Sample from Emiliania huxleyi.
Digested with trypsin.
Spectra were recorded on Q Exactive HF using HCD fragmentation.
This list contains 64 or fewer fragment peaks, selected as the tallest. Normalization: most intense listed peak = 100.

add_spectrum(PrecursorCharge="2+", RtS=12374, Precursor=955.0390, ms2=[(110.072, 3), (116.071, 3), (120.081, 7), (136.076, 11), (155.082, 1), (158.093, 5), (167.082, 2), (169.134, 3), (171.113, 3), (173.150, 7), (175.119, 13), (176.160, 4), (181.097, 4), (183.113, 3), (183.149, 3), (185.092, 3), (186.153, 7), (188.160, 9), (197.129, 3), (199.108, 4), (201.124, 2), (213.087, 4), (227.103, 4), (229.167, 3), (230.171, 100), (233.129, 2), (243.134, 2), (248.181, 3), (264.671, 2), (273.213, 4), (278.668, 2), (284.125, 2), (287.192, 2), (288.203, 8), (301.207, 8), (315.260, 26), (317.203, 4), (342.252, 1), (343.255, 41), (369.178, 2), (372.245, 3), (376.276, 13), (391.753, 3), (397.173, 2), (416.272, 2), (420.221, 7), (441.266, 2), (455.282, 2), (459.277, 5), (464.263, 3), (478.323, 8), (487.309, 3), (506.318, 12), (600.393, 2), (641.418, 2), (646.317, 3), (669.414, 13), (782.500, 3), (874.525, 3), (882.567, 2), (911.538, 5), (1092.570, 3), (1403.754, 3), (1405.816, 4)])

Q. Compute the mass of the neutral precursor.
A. Computed: 1908.063 Da. Method: (m/z − 1.00728) × 2.

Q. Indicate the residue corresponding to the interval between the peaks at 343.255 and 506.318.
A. Taking the difference yields 163.063, in agreement with tyrosine (Y), residue mass 163.063.

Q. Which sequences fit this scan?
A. (+229.16)-LYPTIGLLYPEGTSR [99%]

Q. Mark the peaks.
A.
y1	175.12
y4	420.22
y6	646.32
y10	1092.57
y13	1403.75
b1	343.26
b2	506.32
b6	874.53
y1-NH3	158.09
a1	315.26
a2	478.32
internal-PEG	284.13
Imm-Y	136.08
whole tag	230.17

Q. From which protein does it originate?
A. V-type proton ATPase subunit (EHUX00137_LOCUS5099, A0A7S3W2B1), residues 264 to 278 (not unique: other genes encoding it, 2).

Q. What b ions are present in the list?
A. b1, b2 and b6.

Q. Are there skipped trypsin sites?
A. No missed cleavages.

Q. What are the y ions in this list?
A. y1, y4, y6, y10 and y13.